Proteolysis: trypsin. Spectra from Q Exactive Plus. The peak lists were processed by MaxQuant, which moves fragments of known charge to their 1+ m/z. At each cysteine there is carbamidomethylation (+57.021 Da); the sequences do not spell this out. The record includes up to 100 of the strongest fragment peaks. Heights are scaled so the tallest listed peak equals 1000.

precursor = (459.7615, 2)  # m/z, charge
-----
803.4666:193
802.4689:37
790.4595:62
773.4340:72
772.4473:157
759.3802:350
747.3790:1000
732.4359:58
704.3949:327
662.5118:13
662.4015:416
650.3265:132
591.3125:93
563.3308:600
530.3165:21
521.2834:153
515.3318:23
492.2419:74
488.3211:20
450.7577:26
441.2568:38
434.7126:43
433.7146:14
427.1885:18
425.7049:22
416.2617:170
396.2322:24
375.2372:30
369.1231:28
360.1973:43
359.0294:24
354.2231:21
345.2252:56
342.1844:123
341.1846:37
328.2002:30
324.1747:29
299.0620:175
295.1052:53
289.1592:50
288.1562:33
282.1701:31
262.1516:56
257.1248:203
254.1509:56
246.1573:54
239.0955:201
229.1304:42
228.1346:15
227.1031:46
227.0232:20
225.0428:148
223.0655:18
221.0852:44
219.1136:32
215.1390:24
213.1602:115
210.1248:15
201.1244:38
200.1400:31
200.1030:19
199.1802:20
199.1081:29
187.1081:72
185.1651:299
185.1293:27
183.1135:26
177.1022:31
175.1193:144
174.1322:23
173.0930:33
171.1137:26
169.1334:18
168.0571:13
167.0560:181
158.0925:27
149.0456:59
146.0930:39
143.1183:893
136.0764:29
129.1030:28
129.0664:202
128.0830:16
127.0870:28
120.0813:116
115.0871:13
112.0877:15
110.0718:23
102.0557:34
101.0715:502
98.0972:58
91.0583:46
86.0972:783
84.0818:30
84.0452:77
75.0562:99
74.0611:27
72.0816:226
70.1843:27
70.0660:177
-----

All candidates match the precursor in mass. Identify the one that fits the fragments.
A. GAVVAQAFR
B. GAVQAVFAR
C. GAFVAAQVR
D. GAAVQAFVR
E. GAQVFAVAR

Answer: E, GAQVFAVAR. Ion types: b and y; matched: 5 for A, 7 for B, 3 for C, 4 for D and 10 for E.

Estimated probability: 99%
Annotation:
563.3308	y5
101.0715	a2
662.4015	y6
72.0816	Imm-V
257.1248	b3
129.0664	b2
416.2617	y4
175.1193	y1
120.0813	Imm-F
84.0452	Imm-Q-NH3
773.4340	y7-NH3
790.4595	y7
345.2252	y3
246.1573	y2
229.1304	a3
282.1701	y5++
328.2002	y3-NH3
158.0925	y1-NH3
450.7577	prec-H2O++
112.0877	Imm-R-NH3